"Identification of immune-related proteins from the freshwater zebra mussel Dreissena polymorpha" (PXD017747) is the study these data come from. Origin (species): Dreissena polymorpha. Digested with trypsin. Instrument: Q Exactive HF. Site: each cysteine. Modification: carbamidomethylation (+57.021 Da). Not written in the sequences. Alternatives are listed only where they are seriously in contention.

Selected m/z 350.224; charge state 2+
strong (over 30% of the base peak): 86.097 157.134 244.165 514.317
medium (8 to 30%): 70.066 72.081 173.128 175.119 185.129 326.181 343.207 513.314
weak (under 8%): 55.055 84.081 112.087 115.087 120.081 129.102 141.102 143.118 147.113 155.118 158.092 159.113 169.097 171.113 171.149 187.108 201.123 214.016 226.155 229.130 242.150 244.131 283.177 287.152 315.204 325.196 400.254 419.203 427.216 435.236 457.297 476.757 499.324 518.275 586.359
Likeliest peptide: LSVGVPK
Confidence: probable
Runners-up: n/a
Modified residues: none
Calculated monoisotopic mass: 698.4327 Da
Bonds covered: 5 of 6
Taxon: Dreissena polymorpha
Precursor neutral mass: 698.433 Da
Residues whose order the peaks leave open: G4-V5
Peak labels: 70.066 -> immonium P | 72.081 -> immonium V | 84.081 -> immonium K-17 | 86.097 -> immonium L/I | 129.102 -> y1-18 | 147.113 -> y1 | 159.113 -> int(SV-28) | 169.097 -> int(SV-18) | 173.128 -> a2 | 187.108 -> int(SV) | 201.123 -> b2 | 226.155 -> y2-18 | 244.131 -> int(SVG) | 244.165 -> y2 | 400.254 -> y4 | 499.324 -> y5 | 586.359 -> y6